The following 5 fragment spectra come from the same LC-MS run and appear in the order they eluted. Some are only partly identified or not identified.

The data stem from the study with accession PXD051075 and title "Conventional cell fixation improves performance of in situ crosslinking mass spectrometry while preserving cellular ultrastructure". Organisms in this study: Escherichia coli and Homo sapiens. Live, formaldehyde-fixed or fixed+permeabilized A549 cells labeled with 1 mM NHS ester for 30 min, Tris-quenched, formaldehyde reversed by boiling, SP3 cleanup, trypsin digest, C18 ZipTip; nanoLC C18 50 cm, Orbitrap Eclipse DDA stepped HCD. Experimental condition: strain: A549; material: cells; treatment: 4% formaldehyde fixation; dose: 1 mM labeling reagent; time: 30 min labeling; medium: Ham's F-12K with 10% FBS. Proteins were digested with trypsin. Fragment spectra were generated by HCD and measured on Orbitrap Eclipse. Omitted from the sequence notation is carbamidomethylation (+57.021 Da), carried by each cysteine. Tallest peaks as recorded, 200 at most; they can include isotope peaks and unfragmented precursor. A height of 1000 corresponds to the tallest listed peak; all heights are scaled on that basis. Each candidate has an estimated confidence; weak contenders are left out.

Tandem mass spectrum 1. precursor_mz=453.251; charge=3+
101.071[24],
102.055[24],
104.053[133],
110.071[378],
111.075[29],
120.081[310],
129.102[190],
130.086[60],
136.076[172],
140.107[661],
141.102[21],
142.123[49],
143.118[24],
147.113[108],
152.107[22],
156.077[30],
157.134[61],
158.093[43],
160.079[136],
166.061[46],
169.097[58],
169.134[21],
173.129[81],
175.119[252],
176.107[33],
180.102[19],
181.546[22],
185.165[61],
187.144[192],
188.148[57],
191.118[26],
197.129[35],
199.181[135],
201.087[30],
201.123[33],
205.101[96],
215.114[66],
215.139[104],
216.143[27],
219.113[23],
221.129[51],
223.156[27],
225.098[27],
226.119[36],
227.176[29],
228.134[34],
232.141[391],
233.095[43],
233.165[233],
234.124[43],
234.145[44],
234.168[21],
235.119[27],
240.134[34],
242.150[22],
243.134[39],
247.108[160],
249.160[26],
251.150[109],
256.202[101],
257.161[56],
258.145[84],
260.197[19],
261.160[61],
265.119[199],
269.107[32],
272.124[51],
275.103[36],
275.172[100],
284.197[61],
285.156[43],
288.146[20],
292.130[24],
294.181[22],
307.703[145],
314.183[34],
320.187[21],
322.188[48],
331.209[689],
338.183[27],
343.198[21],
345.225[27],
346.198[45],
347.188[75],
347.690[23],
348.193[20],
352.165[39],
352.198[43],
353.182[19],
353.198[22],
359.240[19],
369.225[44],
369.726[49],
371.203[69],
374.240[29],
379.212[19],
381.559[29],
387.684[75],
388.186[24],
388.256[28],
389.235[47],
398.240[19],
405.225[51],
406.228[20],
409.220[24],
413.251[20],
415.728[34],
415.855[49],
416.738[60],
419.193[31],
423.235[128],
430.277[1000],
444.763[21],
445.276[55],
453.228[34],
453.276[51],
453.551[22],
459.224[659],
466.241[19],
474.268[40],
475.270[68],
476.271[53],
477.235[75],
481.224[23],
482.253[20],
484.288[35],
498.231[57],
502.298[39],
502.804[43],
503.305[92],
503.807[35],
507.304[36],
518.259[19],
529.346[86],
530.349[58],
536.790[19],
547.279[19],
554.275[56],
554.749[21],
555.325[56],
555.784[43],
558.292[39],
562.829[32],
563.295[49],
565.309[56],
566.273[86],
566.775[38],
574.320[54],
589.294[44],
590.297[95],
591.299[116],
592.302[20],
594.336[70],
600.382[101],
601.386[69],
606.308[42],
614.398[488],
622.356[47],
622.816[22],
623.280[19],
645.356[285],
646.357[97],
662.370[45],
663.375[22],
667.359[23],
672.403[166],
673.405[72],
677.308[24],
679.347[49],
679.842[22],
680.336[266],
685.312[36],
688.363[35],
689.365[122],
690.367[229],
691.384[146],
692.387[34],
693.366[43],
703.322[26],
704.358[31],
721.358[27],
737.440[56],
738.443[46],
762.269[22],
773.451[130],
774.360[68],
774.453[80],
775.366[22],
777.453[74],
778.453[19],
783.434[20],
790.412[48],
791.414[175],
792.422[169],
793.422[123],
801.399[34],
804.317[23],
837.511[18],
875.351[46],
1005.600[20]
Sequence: TK(prop)HMLPSGFRK 40%
Peak identities:
- Imm-M, 104.053
- Imm-H, 110.071
- Imm-H M+1, 111.075
- Imm-F, 120.081
- y(1)-H2O+, 129.102
- y(1)-NH3+, 130.086
- y(1)+, 147.113
- y(6)++, 346.198
- b(3)-H2O+, 405.225
- b(3)-H2O+ M+1, 406.228
- b(3)+, 423.235
- y(4)+, 507.304
- y(9)++, 536.790
- b(4)+, 554.275
- y(5)+, 594.336
- b(5)+, 667.359
- y(6)+, 691.384
- y(6)+ M+1, 692.387

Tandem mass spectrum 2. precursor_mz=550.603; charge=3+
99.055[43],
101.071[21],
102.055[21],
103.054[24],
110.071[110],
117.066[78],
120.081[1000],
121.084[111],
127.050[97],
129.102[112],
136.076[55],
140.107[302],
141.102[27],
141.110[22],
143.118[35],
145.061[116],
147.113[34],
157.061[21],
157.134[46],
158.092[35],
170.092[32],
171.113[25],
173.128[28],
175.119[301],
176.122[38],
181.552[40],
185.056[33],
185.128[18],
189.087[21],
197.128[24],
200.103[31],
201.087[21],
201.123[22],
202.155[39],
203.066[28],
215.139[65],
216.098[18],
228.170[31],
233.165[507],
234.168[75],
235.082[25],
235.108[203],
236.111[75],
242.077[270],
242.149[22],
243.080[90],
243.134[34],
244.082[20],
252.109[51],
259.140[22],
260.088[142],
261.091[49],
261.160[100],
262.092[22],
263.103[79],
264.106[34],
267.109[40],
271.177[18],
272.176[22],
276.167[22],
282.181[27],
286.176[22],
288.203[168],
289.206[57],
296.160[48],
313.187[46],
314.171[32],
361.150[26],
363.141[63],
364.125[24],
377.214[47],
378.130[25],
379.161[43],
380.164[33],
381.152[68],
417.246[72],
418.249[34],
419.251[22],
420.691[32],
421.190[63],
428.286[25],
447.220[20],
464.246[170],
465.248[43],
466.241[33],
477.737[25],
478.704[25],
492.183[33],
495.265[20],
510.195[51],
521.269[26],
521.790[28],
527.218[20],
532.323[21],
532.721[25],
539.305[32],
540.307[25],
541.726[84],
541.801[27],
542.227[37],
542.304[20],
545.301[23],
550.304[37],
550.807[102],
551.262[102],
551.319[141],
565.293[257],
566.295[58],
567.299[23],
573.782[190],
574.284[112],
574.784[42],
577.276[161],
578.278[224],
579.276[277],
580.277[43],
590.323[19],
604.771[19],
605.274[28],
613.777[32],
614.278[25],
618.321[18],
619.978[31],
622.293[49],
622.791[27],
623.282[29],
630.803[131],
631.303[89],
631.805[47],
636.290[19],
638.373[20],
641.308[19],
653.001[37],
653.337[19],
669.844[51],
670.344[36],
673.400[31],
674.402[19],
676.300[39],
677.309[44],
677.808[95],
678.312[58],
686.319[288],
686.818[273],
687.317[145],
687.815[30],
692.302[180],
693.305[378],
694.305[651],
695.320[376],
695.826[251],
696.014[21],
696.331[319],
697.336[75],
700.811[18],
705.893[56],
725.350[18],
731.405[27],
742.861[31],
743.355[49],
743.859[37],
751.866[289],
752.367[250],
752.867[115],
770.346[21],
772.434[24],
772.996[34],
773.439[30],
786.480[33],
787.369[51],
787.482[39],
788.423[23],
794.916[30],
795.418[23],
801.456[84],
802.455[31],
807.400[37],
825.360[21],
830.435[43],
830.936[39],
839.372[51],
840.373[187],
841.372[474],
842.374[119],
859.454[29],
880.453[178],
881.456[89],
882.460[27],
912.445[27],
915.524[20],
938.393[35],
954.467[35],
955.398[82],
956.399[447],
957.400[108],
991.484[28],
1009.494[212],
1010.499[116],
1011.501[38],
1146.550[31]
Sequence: FLENHEK(prop)MTSTTR 85%
Peak identities:
- Imm-E, 102.055
- Imm-H, 110.071
- Imm-F, 120.081
- Imm-F M+1, 121.084
- y(1)-NH3+, 158.092
- y(1)+, 175.119
- y(1)+ M+1, 176.122
- a(2)+, 233.165
- a(2)+ M+1, 234.168
- y(2)-NH3+, 259.140
- b(2)+, 261.160
- y(2)+, 276.167
- int ENH-H2O, 363.141
- y(3)+, 377.214
- int ENH, 381.152
- y(4)-NH3+, 447.220
- y(4)+, 464.246
- y(4)+ M+1, 465.248
- b(7)++, 477.737
- int ENHE, 510.195
- y(5)+, 565.293
- y(5)+ M+1, 566.295
- y(5)+ M+2, 567.299
- y(9)++, 573.782
- y(9)++ M+1, 574.284
- y(9)++ M+2, 574.784
- y(10)-NH3++, 622.293
- y(10)-NH3++ M+1, 622.791
- y(10)++, 630.803
- y(10)++ M+1, 631.303
- y(10)++ M+2, 631.805
- b(5)+, 641.308
- y(11)-H2O++, 686.319
- y(11)-H2O++ M+1, 686.818
- y(11)-H2O++ M+2, 687.317
- y(11)-H2O++ M+3, 687.815
- y(11)++, 695.320
- y(11)++ M+1, 695.826
- y(11)++ M+2, 696.331
- y(12)-H2O++, 742.861
- y(12)-NH3++, 743.355
- y(12)-NH3++ M+1, 743.859
- y(12)++, 751.866
- y(12)++ M+1, 752.367
- y(12)++ M+2, 752.867
- b(6)+, 770.346
- y(7)+, 880.453
- y(7)+ M+1, 881.456
- y(7)+ M+2, 882.460
- b(7)+, 954.467
- y(8)-H2O+, 991.484
- y(8)+, 1009.494
- y(8)+ M+1, 1010.499
- y(8)+ M+2, 1011.501
- y(9)+, 1146.550

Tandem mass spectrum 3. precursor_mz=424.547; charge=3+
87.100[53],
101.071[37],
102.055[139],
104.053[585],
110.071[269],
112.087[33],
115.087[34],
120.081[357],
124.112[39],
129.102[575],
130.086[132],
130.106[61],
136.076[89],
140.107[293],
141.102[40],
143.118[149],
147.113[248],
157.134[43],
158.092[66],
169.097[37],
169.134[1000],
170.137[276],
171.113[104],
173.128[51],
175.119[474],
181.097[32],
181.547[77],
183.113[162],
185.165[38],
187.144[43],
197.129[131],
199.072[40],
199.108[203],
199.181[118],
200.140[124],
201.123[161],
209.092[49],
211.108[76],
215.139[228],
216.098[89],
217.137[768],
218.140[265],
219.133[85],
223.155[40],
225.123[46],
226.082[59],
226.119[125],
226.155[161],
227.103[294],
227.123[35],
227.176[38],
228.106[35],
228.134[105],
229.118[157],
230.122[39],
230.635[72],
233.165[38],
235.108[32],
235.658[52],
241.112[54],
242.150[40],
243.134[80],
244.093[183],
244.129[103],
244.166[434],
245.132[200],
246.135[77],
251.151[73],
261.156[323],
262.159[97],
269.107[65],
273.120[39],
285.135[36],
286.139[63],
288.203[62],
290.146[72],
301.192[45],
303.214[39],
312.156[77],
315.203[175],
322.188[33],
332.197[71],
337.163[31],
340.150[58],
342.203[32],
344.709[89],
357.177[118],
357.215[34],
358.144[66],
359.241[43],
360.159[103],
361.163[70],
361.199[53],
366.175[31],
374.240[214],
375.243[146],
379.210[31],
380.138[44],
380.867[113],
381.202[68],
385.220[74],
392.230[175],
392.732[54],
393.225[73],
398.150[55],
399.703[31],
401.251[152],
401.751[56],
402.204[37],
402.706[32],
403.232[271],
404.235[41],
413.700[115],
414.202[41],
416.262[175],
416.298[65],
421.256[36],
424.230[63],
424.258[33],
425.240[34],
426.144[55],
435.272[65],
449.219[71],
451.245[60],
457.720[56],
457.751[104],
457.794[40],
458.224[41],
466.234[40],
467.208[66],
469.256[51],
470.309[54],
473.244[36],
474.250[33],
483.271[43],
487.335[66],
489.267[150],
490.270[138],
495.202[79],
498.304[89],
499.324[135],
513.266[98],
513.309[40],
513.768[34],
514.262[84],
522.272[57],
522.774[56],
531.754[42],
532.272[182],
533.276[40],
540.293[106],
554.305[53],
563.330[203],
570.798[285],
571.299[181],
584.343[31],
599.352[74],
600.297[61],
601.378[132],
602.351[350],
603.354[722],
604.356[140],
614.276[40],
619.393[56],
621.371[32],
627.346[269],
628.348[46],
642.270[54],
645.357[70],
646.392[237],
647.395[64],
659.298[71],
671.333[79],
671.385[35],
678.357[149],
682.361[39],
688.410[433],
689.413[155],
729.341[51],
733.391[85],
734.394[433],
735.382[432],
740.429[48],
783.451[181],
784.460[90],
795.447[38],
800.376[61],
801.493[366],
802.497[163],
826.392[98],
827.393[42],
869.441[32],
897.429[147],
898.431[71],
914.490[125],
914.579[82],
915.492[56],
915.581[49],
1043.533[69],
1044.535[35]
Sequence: MPEMHFK(prop)APK 90%
Peak identities:
- Imm-E, 102.055
- Imm-M, 104.053
- Imm-H, 110.071
- Imm-F, 120.081
- y(1)-H2O+, 129.102
- y(1)-NH3+, 130.086
- y(1)-H2O+ M+1, 130.106
- y(1)+, 147.113
- y(2)-H2O+, 226.155
- y(2)+, 244.166
- y(3)+, 315.203
- b(3)+, 358.144
- int EMH-H2O, 380.138
- y(9)+++, 380.867
- y(9)+++ M+1, 381.202
- y(6)++, 392.230
- y(6)++ M+1, 392.732
- int EMH, 398.150
- int FK(prop)A, 403.232
- int FK(prop)A M+1, 404.235
- y(7)++, 457.751
- int HFK(prop), 469.256
- int PEMH, 495.202
- y(4)+, 499.324
- y(8)-H2O++, 513.266
- y(8)-H2O++ M+1, 513.768
- y(8)++, 522.272
- y(8)++ M+1, 522.774
- int HFK(prop)A, 540.293
- y(9)++, 570.798
- y(9)++ M+1, 571.299
- int MHFK(prop), 600.297
- int PEMHF, 642.270
- y(5)+, 646.392
- y(5)+ M+1, 647.395
- y(6)+, 783.451
- y(6)+ M+1, 784.460
- int PEMHFK(prop), 826.392
- int PEMHFK(prop) M+1, 827.393
- y(7)+, 914.490
- y(7)+ M+1, 915.492
- y(8)+, 1043.533
- y(8)+ M+1, 1044.535

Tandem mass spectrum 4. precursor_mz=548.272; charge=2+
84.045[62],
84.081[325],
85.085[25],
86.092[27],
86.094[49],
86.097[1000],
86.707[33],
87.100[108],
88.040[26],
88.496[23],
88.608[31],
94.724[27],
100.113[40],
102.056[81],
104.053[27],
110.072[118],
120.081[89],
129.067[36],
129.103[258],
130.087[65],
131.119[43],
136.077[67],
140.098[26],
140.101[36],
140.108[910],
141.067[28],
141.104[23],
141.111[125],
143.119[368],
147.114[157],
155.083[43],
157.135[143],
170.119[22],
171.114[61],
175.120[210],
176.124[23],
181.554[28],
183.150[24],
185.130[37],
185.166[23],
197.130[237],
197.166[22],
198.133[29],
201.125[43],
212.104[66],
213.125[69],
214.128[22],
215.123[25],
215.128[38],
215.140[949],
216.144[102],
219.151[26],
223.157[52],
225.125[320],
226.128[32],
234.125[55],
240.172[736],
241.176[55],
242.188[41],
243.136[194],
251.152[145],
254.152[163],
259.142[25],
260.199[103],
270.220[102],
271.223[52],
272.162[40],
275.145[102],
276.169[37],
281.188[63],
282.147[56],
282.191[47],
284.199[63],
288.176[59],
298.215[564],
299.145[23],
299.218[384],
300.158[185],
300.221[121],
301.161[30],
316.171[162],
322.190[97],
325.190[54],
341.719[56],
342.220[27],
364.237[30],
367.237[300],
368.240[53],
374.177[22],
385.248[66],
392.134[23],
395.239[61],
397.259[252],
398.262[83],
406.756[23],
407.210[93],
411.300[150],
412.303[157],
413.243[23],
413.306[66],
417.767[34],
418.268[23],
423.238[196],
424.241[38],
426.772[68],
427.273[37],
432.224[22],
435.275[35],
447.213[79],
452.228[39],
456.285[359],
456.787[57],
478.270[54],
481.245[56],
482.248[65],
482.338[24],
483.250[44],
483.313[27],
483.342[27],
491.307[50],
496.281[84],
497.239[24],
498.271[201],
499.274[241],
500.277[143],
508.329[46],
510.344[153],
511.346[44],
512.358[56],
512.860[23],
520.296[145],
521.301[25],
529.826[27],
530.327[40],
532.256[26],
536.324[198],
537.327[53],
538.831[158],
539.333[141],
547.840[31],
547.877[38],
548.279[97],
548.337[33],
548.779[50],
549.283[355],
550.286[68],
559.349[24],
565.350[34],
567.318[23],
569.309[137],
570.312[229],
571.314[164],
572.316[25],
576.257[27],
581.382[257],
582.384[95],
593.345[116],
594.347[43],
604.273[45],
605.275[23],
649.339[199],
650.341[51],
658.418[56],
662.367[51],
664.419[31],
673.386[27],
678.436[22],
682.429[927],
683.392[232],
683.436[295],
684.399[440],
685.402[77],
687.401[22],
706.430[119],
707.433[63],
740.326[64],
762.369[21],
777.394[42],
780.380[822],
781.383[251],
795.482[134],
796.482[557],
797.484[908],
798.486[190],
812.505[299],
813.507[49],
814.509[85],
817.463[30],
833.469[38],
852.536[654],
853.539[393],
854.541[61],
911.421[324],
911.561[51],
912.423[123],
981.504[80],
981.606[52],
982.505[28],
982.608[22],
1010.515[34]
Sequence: K(prop)MMEIMTR 75%
Peak identities:
- Imm-E-H2O, 84.045
- Imm-L/I, 86.097
- Imm-L/I M+1, 87.100
- Imm-E, 102.056
- Imm-M, 104.053
- a(1)+, 157.135
- y(1)+, 175.120
- y(1)+ M+1, 176.124
- y(2)-NH3+, 259.142
- y(2)+, 276.169
- a(2)+, 288.176
- b(2)-NH3+, 299.145
- b(2)+, 316.171
- y(3)+, 407.210
- b(3)+, 447.213
- y(4)+, 520.296
- y(4)+ M+1, 521.301
- parent++, 548.279
- parent++ M+1, 548.779
- b(4)+, 576.257
- y(5)+, 649.339
- y(5)+ M+1, 650.341
- y(6)-H2O+, 762.369
- y(6)+, 780.380
- y(6)+ M+1, 781.383
- y(7)+, 911.421
- y(7)+ M+1, 912.423

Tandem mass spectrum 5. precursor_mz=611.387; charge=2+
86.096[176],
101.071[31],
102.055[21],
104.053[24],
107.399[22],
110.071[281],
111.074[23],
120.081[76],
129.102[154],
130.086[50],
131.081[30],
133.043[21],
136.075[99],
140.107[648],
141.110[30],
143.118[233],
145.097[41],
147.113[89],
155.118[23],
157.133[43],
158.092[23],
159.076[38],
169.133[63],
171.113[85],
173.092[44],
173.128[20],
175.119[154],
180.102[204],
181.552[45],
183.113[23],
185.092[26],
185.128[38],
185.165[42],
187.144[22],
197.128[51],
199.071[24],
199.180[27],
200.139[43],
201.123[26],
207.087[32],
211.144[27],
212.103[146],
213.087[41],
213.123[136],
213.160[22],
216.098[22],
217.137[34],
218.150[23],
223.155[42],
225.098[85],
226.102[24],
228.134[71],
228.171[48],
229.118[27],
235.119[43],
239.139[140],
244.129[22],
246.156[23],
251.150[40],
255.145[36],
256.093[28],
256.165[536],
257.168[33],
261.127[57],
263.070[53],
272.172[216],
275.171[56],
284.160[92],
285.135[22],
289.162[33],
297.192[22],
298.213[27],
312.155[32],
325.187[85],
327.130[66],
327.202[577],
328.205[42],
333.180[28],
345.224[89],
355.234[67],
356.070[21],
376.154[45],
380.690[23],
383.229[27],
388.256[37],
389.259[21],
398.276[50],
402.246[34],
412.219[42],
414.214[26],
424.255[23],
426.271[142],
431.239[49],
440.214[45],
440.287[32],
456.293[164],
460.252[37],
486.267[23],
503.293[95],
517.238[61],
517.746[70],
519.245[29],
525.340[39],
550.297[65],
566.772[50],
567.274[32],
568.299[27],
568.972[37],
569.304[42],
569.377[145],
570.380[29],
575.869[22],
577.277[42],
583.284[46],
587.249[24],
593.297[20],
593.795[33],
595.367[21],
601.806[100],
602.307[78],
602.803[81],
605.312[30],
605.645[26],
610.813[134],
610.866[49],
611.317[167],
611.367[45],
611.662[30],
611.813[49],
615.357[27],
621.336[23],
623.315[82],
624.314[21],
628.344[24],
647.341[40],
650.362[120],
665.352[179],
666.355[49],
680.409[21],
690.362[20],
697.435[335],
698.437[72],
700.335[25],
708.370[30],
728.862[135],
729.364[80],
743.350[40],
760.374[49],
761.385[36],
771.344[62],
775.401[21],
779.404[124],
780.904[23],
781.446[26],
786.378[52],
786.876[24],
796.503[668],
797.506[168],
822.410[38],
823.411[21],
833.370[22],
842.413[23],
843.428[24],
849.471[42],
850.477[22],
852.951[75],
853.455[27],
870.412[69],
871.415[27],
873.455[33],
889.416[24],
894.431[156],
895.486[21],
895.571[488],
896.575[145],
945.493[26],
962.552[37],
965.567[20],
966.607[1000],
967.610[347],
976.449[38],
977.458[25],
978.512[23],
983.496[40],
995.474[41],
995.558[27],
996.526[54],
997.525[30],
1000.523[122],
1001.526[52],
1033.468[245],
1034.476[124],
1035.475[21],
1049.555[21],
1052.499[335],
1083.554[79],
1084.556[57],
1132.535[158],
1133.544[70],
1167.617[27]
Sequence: AK(prop)AVVQLK(prop)PR 90%
Peak identities:
- Imm-L/I, 86.096
- Imm-Q, 101.071
- int AV-CO, 143.118
- y(1)-NH3+, 158.092
- int AV, 171.113
- y(1)+, 175.119
- int VQ-CO, 200.139
- int VQ, 228.134
- a(2)+, 228.171
- b(2)-NH3+, 239.139
- y(2)-NH3+, 255.145
- b(2)+, 256.165
- b(2)+ M+1, 257.168
- y(2)+, 272.172
- int LK(prop), 298.213
- b(3)+, 327.202
- b(3)+ M+1, 328.205
- int K(prop)AV, 355.234
- a(4)+, 398.276
- b(4)+, 426.271
- int VVQL, 440.287
- y(3)+, 456.293
- b(5)+, 525.340
- y(4)+, 569.377
- y(4)+ M+1, 570.380
- y(9)++, 575.869
- y(5)-NH3+, 680.409
- y(5)+, 697.435
- y(5)+ M+1, 698.437
- y(6)+, 796.503
- y(6)+ M+1, 797.506
- y(7)+, 895.571
- y(7)+ M+1, 896.575
- y(8)+, 966.607
- y(8)+ M+1, 967.610